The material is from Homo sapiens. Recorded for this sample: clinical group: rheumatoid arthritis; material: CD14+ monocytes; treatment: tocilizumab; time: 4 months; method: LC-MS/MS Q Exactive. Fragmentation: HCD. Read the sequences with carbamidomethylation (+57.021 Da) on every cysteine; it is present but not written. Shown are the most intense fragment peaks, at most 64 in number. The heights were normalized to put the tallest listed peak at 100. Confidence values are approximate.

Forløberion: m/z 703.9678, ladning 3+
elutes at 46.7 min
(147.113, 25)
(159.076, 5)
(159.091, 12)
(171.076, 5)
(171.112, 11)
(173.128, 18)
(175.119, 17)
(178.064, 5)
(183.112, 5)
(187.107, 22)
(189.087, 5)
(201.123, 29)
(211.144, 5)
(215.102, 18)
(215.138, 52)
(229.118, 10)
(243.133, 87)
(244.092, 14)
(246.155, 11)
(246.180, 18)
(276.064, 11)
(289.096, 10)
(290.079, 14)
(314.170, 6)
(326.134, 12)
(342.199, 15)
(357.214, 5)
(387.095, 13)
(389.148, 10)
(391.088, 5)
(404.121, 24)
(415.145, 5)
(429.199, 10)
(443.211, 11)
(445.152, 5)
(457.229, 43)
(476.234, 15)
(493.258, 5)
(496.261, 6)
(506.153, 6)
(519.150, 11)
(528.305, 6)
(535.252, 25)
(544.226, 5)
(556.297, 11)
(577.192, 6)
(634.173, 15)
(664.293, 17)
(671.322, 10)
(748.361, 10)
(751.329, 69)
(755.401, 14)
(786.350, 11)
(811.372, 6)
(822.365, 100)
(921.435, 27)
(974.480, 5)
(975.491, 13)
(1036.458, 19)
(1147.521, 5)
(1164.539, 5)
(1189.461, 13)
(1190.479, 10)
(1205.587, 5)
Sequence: LEVDVDDCQDVASECEVK
Certainty: very strong
PTMs: only the fixed ones
Chemical formula: C84H136N22O37S2
Error: -3.0 ppm
Intensity explained: 76%
From protein: Thioredoxin (TXN, P10599)
Position in protein: 55-72
Taxon: Homo sapiens
Order not shown by the fragments: L1-E2, C8-Q9, C15-E16
Identified fragments: y1 = 147.11, int AS = 159.08, int VA = 171.11, int VD-CO = 187.11, int EV-CO = 201.12, int VD = 215.10, a2 = 215.14, int EV = 229.12, b2 = 243.13, int QD = 244.09, y2 = 246.18, int DC = 276.06, int CQ = 289.10, int EC = 290.08, int VDV = 314.17, b3 = 342.20, y3-H2O = 357.21, int CEV = 389.15, int DCQ = 404.12, int VDVD = 429.20, int EVDV = 443.21, b4 = 457.23, int SECE = 506.15, int DDCQ = 519.15, a5 = 528.31, y4 = 535.25, b5 = 556.30, y5 = 664.29, b6 = 671.32, y6 = 751.33, b7 = 786.35, y7 = 822.37, y8 = 921.44, y9 = 1036.46, b10 = 1189.46